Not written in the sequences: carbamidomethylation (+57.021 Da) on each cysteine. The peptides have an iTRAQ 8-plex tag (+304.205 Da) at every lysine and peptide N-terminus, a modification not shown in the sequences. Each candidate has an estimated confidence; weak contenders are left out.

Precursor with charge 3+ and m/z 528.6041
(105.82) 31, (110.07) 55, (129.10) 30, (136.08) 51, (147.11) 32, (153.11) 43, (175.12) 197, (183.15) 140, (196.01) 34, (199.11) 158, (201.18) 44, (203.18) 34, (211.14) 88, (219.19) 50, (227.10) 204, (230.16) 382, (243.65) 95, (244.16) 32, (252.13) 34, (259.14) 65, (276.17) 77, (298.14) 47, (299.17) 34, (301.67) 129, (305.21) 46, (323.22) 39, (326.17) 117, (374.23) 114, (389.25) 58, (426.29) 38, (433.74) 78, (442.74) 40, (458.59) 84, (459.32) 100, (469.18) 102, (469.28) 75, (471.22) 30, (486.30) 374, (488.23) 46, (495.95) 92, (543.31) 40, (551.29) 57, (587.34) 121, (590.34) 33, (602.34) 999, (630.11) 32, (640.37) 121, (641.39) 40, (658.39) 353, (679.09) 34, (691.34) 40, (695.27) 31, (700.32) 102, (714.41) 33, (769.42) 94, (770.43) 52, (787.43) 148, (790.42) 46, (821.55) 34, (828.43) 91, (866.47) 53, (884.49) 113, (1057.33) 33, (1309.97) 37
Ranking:
1. S[Phospho]LDPEATPITR: 99%
Mods: phosphorylation on S1 | Molecular formula: C58[13C]7H111N17[15N]O25P | Calculated monoisotopic mass: 1582.7911 Da | Backbone bonds with an ion: 8 of 10 | Precursor neutral mass: 1582.790 Da
Ions assigned: 175.12 is y1+, 183.15 is internal PI-CO, 199.11 is internal TP, 211.14 is internal PI, 227.10 is internal PE, 243.65 is y4++, 259.14 is y2-NH3+, 276.17 is y2+, 298.14 is internal PEA, 305.21 is whole tag, 326.17 is internal LDP, 389.25 is y3+, 433.74 is y8-H2O++, 442.74 is y8++, 469.28 is y4-NH3+, 486.30 is y4+, 495.95 is prec-H3PO4+++, 587.34 is y5+, 602.34 is b3-H3PO4+, 640.37 is y6-H2O+, 658.39 is y6+, 700.32 is b3+, 769.42 is y7-H2O+, 770.43 is y7-H2O+ isotope, 787.43 is y7+, 828.43 is b5-H3PO4+, 866.47 is y8-H2O+, 884.49 is y8+

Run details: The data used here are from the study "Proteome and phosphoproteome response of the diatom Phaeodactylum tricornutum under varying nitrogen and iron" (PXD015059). organism=Phaeodactylum tricornutum. Data were collected on LTQ Orbitrap Velos.